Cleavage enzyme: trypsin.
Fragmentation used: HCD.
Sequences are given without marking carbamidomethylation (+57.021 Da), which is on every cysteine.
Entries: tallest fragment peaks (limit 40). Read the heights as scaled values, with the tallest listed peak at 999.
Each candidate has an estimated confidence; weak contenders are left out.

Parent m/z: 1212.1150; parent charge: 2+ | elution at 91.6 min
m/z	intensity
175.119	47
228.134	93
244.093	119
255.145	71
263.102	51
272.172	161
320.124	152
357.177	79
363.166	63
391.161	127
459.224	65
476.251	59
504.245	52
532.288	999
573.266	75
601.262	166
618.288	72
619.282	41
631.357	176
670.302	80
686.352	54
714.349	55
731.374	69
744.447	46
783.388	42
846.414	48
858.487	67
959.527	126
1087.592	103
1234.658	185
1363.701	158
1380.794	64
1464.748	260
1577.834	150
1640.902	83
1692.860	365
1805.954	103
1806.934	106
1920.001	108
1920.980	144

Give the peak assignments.
175.119 y1, 272.172 y2, 532.288 y4, 631.357 y5, 744.447 y6, 858.487 y7, 959.527 y8, 1087.592 y9, 1234.658 y10, 1363.701 y11, 1464.748 y12, 1577.834 y13, 1692.860 y14, 731.374 b7, 255.145 y2-NH3, 714.349 b7-NH3, 228.134 internal-LN

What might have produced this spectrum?
1) FEGALNVDLTEFQTNLVPYPR - almost certain

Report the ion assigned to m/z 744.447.
Ion y6 is the peak at m/z 744.447: the last 6 residues (LVPYPR), charge 1+.

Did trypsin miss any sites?
None.

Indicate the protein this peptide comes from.
Tubulin alpha chain (tba-6, P91873, Caenorhabditis elegans), residues 250 to 270 (other genes whose proteins hold it: 1).

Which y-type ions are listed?
y1, y2, y4, y5, y6, y7, y8, y9, y10, y11, y12, y13 and y14.